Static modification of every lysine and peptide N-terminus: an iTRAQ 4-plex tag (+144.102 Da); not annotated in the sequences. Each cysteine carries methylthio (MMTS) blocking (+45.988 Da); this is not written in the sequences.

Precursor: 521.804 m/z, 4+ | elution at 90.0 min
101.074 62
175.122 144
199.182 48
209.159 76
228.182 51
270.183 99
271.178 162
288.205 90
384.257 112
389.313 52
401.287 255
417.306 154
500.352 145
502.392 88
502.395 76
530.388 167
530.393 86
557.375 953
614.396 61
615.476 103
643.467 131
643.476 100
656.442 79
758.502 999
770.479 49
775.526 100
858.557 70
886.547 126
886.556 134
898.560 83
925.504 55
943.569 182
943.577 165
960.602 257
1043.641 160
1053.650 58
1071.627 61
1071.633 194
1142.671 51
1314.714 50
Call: KILDQGQAGDNVGVLLR
How sure: 99%
Modified residues: only the fixed ones
Theoretical neutral mass: 2083.1993 Da
Explained intensity: 74%
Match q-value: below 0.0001
Measured neutral mass: 2083.187 Da
Explained peaks: 175.122 -> y1, 288.205 -> y2, 401.287 -> y3, 500.352 -> y4, 557.375 -> y5, 656.442 -> y6, 770.479 -> y7, 417.306 -> b1, 209.159 -> b1^2, 530.393 -> b2, 643.476 -> b3, 758.502 -> b4, 886.556 -> b5, 943.577 -> b6, 1071.633 -> b7, 1142.671 -> b8, 1314.714 -> b10, 271.178 -> y2-NH3, 384.257 -> y3-NH3, 925.504 -> y9-NH3, 389.313 -> a1, 502.395 -> a2, 615.476 -> a3, 858.557 -> a5, 1043.641 -> a7

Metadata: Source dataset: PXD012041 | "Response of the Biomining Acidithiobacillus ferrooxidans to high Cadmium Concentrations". The sample derives from Acidithiobacillus ferrooxidans ATCC 53993. Experimental condition: strain: ATCC 53993; material: cells; itraq mix: control (114), adapted to 100 mM CdSO4 (115), 60 min shock in 75 mM CdSO4 (116). Cleavage enzyme: trypsin. Analysis was carried out on TripleTOF 5600.